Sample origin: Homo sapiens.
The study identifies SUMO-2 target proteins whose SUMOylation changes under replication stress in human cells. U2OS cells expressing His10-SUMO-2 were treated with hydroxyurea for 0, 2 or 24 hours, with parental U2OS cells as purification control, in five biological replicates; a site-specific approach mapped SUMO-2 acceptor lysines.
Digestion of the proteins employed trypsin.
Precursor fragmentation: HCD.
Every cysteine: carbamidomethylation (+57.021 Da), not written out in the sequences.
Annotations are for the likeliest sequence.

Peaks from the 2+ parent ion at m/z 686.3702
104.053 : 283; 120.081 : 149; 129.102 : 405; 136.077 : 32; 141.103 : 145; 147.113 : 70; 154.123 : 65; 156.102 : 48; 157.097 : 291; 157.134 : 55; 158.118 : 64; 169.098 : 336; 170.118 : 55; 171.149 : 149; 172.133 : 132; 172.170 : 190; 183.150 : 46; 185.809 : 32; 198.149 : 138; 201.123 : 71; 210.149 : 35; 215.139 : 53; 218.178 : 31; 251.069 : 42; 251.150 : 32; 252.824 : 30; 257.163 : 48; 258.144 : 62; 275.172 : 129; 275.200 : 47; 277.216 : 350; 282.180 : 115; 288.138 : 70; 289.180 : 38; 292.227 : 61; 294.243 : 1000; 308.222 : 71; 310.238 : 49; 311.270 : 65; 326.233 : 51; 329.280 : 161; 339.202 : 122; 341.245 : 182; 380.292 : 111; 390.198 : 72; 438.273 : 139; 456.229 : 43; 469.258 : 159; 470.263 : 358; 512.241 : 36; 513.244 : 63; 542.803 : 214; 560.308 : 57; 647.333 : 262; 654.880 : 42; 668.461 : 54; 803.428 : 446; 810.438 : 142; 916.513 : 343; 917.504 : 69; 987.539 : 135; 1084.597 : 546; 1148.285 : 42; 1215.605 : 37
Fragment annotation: 147.113 y1 +K, 275.172 y2 +Q, 390.198 y3 +D, 560.308 y5 +VA, 647.333 y6 +S, 803.428 y8 +GV, 916.513 y9 +L, 987.539 y10 +A, 1084.597 y11 +P, 542.803 y11 2+, 157.097 b1 +[+43.0058]-L, 288.138 b2 +M, 456.229 b4 +PA, 257.163 y2-H2O, 258.144 y2-NH3, 129.102 a1, 282.180 PAL internal, 339.202 PALG internal, 438.273 PALGV internal, 104.053 immonium M
Proposed peptides:
1) [+43.0058]-LMPALGVSVADQK, 99%
Molecular formula: C59H102N16O19S
Error: +2.2 ppm
Cleavages seen: 10 of 12
Source protein: Nuclear factor related to kappa-B-binding protein (NFRKB, Q6P4R8)
Taxon: Homo sapiens
Precursor neutral mass: 1370.726 Da
Stretches of unproven order: G6-V7, V9-A10